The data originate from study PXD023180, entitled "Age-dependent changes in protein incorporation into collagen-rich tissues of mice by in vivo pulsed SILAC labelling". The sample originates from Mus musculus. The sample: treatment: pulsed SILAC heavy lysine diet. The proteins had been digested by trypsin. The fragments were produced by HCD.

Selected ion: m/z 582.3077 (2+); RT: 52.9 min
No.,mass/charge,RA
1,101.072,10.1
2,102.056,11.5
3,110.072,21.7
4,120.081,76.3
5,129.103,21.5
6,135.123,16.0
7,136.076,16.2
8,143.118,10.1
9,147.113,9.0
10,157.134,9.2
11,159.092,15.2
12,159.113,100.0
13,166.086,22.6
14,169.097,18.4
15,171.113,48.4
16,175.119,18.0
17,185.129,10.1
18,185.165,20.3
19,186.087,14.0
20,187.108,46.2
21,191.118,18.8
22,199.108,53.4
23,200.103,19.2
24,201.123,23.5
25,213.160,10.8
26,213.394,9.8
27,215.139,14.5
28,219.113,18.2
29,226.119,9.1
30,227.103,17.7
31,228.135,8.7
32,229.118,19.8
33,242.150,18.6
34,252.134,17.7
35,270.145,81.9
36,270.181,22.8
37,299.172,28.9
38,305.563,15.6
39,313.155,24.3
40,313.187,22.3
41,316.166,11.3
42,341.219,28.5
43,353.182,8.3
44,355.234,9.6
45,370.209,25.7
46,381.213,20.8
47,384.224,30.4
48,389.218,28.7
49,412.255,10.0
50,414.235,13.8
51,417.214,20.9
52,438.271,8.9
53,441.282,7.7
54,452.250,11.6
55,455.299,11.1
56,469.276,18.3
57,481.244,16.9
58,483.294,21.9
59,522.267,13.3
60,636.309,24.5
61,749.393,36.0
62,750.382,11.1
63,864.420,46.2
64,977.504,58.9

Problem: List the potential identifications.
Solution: SVLDLNAFER, probability 0.99

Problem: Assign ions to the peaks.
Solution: y_1 at 175.119, y_4 at 522.267, y_5 at 636.309, y_6 at 749.393, y_7 at 864.420, y_8 at 977.504, b_2 at 187.108, b_2-18 at 169.097, a_2 at 159.113, internal LNA at 299.172, immonium E at 102.056, immonium F at 120.081

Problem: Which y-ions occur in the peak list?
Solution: y1, y4, y5, y6, y7 and y8.